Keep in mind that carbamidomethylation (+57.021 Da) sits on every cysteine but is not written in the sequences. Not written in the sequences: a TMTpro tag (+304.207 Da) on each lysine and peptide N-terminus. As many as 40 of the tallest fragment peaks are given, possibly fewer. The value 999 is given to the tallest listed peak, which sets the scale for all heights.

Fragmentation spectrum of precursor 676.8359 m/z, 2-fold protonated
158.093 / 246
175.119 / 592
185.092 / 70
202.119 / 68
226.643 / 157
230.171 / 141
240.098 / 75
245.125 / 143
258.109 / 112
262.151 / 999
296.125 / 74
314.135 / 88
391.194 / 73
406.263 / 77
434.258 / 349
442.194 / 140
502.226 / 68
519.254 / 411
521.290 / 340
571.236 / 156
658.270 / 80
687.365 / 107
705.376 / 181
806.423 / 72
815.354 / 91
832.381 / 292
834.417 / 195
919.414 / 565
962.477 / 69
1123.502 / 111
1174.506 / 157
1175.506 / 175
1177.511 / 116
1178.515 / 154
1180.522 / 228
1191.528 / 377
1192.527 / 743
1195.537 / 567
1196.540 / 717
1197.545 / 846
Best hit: ESPSEQESR
Probability: 99%
PTMs: only the fixed ones
Molecular formula: C48[13C]7H90N14[15N]2O23
Calculated monoisotopic mass: 1351.6540 Da
Precursor error: +2.4 ppm
Explained intensity: 55%
Cleavages seen: 7 of 8
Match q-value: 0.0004
Assignments:
y2: 262.151
y1: 175.119
y8: 919.414
y4: 519.254
b1: 434.258
b2: 521.290
y7: 832.381
y1-NH3: 158.093
b5: 834.417
b4: 705.376
int. PSEQE: 571.236
y2-NH3: 245.125
int. PSEQ: 442.194
int. EQ: 258.109
b4-H2O: 687.365
y7-NH3: 815.354
int. PSE: 314.135
int. PSEQES: 658.270
a1: 406.263
int. EQ-H2O: 240.098
int. PSE-H2O: 296.125
y3: 391.194
a5: 806.423
int. SP: 185.092
b6: 962.477
y4-NH3: 502.226

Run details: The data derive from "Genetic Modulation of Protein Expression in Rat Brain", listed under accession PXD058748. Sample species: Rattus norvegicus. Experimental condition: material: whole brain. The digesting enzyme was trypsin. The instrument in this experiment was Orbitrap Fusion; ions were fragmented by HCD.